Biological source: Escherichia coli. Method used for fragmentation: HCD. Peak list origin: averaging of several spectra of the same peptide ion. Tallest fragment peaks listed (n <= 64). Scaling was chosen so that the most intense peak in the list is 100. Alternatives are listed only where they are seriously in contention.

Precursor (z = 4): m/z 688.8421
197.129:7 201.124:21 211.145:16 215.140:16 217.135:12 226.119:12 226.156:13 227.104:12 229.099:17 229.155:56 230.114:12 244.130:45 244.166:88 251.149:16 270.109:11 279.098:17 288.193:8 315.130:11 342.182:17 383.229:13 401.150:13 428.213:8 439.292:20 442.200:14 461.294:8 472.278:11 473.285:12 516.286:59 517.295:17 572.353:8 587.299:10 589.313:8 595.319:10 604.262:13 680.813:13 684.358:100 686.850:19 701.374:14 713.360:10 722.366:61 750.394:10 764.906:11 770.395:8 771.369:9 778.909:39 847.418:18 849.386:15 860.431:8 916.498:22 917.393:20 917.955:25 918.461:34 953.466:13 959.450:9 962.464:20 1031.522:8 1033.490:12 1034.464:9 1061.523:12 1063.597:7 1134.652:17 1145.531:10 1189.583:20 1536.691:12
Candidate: GLKWTDSREIGEALYDAYPDLDPK
Est. probability: 90%
Elemental formula: C124H186N30O41
Monoisotopic mass: 2751.3392 Da
Cleavages seen: 10 of 23
Source protein: Protein IscX (iscX, P0C0L9)
Position in protein: 2-25
Organism: Escherichia coli
Stretches of unproven order: G1-E12, L21-D22, P23-K24
Annotation:
197.129 7 none
201.124 21 none
211.145 16 none
215.140 16 none
217.135 12 none
226.119 12 none
226.156 13 y2-H2O+
227.104 12 none
229.099 17 none
229.155 56 none
230.114 12 none
244.130 45 none
244.166 88 y2+
251.149 16 none
270.109 11 none
279.098 17 YD internal
288.193 8 none
315.130 11 none
342.182 17 b6-H2O++
383.229 13 none
401.150 13 none
428.213 8 none
439.292 20 none
442.200 14 none
461.294 8 none
472.278 11 y4+
473.285 12 none
516.286 59 none
517.295 17 none
572.353 8 none
587.299 10 y5+
589.313 8 none
595.319 10 none
604.262 13 none
680.813 13 none
684.358 100 y6+
686.850 19 b12++
701.374 14 none
713.360 10 b13-H2O++
722.366 61 b13++
750.394 10 none
764.906 11 none
770.395 8 b7-H2O+
771.369 9 b7-NH3+
778.909 39 b14++
847.418 18 y7+
849.386 15 none
860.431 8 b15++
916.498 22 none
917.393 20 none
917.955 25 b16++
918.461 34 y8+
953.466 13 b17++
959.450 9 none
962.464 20 none
1031.522 8 none
1033.490 12 y9+
1034.464 9 none
1061.523 12 none
1063.597 7 none
1134.652 17 none
1145.531 10 none
1189.583 20 none
1536.691 12 none